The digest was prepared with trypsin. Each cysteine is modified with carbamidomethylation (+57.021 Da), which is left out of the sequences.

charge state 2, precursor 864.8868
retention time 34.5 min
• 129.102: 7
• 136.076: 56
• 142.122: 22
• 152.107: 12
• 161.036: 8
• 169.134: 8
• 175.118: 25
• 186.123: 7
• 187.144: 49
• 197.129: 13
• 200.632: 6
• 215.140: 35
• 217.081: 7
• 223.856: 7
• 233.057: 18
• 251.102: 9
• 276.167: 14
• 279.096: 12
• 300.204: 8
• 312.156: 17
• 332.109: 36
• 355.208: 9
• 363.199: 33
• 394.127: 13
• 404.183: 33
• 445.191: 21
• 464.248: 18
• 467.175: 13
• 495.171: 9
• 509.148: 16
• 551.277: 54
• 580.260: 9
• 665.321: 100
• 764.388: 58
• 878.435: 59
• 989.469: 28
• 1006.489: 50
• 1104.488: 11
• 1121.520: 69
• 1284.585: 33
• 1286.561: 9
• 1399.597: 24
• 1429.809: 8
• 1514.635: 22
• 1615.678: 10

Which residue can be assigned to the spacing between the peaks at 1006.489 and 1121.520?
Difference 115.031, in line with aspartate (D) (residue mass 115.027).

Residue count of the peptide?
Length: 15 residues.

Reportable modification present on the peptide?
Yes, the peptide has deamidation on N3.

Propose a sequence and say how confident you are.
1. LTN[Deamidated]DYDQNVNSTSTR 99%

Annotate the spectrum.
136.076: immonium Y; 175.118: y1; 187.144: a2; 197.129: b2-H2O; 215.140: b2; 217.081: internal-TN[Deamidated]; 251.102: internal-DY-CO; 276.167: y2; 279.096: internal-DY; 312.156: b3-H2O; 332.109: internal-TN[Deamidated]D; 363.199: y3; 394.127: internal-N[Deamidated]DY; 445.191: b4; 464.248: y4; 495.171: internal-TN[Deamidated]DY; 509.148: internal-N[Deamidated]DYD; 551.277: y5; 665.321: y6; 764.388: y7; 878.435: y8; 989.469: y9-NH3; 1006.489: y9; 1104.488: y10-NH3; 1121.520: y10; 1284.585: y11; 1399.597: y12; 1514.635: y13; 1615.678: y14

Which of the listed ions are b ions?
b2 and b4.

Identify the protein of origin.
SusC/RagA family TonB-linked outer membrane protein (GCM10007049_36030, A0A918QAR9, Echinicola pacifica), residues 972 to 986.

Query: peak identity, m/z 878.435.
m/z 878.435, ion y8, the last 8 residues (NVNSTSTR), charge 1+.